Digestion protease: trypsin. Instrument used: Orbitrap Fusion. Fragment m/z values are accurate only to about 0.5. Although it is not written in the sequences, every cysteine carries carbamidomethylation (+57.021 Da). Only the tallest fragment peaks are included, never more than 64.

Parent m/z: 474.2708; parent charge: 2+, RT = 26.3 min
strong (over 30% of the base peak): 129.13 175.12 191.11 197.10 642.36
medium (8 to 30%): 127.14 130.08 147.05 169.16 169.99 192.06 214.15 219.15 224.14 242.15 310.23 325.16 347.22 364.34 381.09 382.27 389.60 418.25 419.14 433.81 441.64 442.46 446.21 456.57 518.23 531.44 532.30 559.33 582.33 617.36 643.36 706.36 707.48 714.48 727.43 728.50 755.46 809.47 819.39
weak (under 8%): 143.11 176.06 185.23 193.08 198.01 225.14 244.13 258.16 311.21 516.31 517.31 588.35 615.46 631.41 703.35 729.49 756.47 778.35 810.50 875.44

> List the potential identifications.
1) KIM(ox)LGVDR (prob. 99%)

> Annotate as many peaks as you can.
- 175.12: y1
- 706.36: y6
- 559.33: y5 or b5
- 755.46: b7-H2O
- 446.21: y4
- 819.39: y7
- 214.15: a2
- 224.14: b2-H2O
- 242.15: b2
- 707.48: y6+i